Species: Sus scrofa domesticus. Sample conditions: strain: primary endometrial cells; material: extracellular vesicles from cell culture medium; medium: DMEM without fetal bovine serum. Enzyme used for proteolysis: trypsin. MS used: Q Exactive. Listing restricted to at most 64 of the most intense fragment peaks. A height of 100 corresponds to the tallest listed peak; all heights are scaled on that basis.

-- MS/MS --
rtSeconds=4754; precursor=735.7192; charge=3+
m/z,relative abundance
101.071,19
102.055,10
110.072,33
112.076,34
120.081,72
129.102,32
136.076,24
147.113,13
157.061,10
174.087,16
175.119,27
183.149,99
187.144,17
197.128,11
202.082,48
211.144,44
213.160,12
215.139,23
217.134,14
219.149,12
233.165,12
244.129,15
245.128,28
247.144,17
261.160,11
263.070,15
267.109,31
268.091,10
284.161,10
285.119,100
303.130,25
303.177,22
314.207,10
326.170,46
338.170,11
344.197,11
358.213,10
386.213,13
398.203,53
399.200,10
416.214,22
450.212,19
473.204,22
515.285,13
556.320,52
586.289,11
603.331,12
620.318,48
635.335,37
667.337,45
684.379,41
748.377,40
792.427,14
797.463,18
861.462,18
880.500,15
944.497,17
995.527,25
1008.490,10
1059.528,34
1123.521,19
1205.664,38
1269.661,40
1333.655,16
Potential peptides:
  NSTIVFPLPIDM[+15.9949]LQGIM[+15.9949]GAR (firm)
Modifications: oxidation on M12 and oxidation on M17 | Molecular formula: C97H161N25O29S2 | Calculated mass: 2204.1333 Da | Bond coverage: 13 of 19 | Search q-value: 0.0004 | Neutral mass: 2204.136 Da | Order not fixed by the main ion series: N1-S2, F6-L8, P9-I10, G15-I16, G18-A19
Peak identities: {"immonium Q": 101.071, "immonium F": 120.081, "a2+": 174.087, "y1+": 175.119, "b2+": 202.082, "b3-H2O+": 285.119, "b3+": 303.130, "y3+": 303.177, "internal TIV": 314.207, "internal PID": 326.170, "internal VFP": 344.197, "internal FPL": 358.213, "y4-CH4SO+": 386.213, "b4-H2O+": 398.203, "b4+": 416.214, "y4+": 450.212, "internal PIDM[+15.9949]": 473.204, "b5+": 515.285, "y6-CH4SO+": 556.320, "internal PIDM[+15.9949]L": 586.289, "y6+": 620.318, "y12-CH4SO++": 635.335, "y12++": 667.337, "y7-CH4SO+": 684.379, "y7+": 748.377, "y8-CH4SO+": 797.463, "y8+": 861.462, "y9-CH4SO+": 944.497, "y9+": 1008.490, "y10-CH4SO+": 1059.528, "y10+": 1123.521, "y12-CH4SO+": 1269.661, "y12+": 1333.655}